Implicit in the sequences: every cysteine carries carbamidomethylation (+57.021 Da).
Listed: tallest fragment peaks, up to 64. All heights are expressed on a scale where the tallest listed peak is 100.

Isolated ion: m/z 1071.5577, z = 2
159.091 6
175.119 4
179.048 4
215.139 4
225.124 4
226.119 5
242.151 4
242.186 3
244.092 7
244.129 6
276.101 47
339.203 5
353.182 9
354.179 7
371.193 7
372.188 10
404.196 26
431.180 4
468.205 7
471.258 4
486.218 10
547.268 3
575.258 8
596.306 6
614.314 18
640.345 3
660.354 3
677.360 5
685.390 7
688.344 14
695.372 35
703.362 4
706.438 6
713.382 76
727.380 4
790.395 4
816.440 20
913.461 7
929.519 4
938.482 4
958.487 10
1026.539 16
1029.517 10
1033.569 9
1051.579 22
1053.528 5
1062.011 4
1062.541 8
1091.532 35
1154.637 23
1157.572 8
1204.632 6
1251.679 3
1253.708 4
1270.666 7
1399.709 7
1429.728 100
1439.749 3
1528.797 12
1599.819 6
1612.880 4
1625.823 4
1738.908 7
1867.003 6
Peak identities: 159.091 imm W | 179.048 y1+ | 215.139 a2+ | 225.124 b2-H2O+ | 226.119 int PQ | 242.151 int LQ | 242.186 int IK | 244.092 int QD | 244.129 int DK | 276.101 y2+ | 339.203 int PQL | 353.182 b3-H2O+ | 371.193 b3+ | 372.188 int QDK | 404.196 y3+ | 468.205 b4-H2O+ | 471.258 int QDKV | 486.218 b4+ | 575.258 int PGFSW | 596.306 b5-H2O+ | 614.314 b5+ | 640.345 int PQLPGF | 685.390 a6+ | 688.344 int PGFSWI | 695.372 b6-H2O+ | 703.362 y5+ | 713.382 b6+ | 790.395 y6+ | 1033.569 b9-H2O+ | 1051.579 b9+ | 1062.541 prec-H2O++ | 1091.532 y9+ | 1429.728 y12+ | 1439.749 b13+ | 1528.797 y13+ | 1625.823 b14+ | 1738.908 b15+ | 1867.003 b16+
Top candidate: ELQDKVPQLPGFSWIKPC [very strong]
Formula: C99H152N24O27S
Theoretical neutral mass: 2141.0979 Da
Explained intensity: 75%
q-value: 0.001
Species: Mus musculus
Termini: one end was not made by the enzyme

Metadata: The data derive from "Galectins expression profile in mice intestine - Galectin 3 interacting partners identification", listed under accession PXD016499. Sample species: Mus musculus. Sample conditions: strain: C57BL/6; material: jejunum enterocytes. The digestion used trypsin. The spectra were recorded with HCD fragmentation.